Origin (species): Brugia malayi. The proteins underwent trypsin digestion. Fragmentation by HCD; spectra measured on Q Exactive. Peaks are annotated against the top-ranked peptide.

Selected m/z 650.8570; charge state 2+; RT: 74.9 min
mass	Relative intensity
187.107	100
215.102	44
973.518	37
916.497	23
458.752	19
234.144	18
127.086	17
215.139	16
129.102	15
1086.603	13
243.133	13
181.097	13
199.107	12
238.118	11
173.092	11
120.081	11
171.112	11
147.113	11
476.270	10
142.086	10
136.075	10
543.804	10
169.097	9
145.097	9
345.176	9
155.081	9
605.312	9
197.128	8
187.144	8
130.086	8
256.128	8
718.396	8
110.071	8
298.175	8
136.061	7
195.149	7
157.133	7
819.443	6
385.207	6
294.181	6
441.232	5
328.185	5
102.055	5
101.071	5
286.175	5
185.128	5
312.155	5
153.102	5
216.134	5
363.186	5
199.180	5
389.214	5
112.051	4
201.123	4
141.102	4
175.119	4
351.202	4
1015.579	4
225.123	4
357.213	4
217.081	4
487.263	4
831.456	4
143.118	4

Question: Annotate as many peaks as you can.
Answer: 147.11 -> y1 +K, 234.14 -> y2 +S, 363.19 -> y3 +E, 476.27 -> y4 +L, 605.31 -> y5 +E, 718.40 -> y6 +L, 819.44 -> y7 +T, 916.50 -> y8 +P, 458.75 -> y8++, 973.52 -> y9 +G, 487.26 -> y9++, 1086.60 -> y10 +L, 543.80 -> y10++, 215.10 -> b2 +DV, 328.19 -> b3 +L, 385.21 -> b4 +G, 129.10 -> y1-H2O, 130.09 -> y1-NH3, 216.13 -> y2-H2O, 345.18 -> y3-H2O, 187.11 -> a2, 357.21 -> a4, 127.09 -> internal-GP-CO, 143.12 -> internal-LG-CO, 155.08 -> internal-GP, 171.11 -> internal-LG, 181.10 -> internal-PT-H2O, 187.14 -> internal-TL-CO, 197.13 -> internal-TL-H2O, 199.11 -> internal-PT, 215.14 -> internal-TL, 217.08 -> internal-ES, 225.12 -> internal-LE-H2O, 238.12 -> internal-GPT-H2O, 243.13 -> internal-LE, 256.13 -> internal-GPT, 441.23 -> internal-PTLE, 102.06 -> imm E

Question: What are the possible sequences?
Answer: DVLGPTLELESK - probable, 90%

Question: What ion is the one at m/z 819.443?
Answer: The peak at m/z 819.443 belongs to y7, i.e. the last 7 residues (TLELESK), charge 1+.

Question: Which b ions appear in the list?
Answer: b2, b3 and b4.

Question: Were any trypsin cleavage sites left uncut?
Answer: The peptide contains none.

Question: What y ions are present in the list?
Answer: y1, y2, y3, y4, y5, y6, y7, y8, y9 and y10.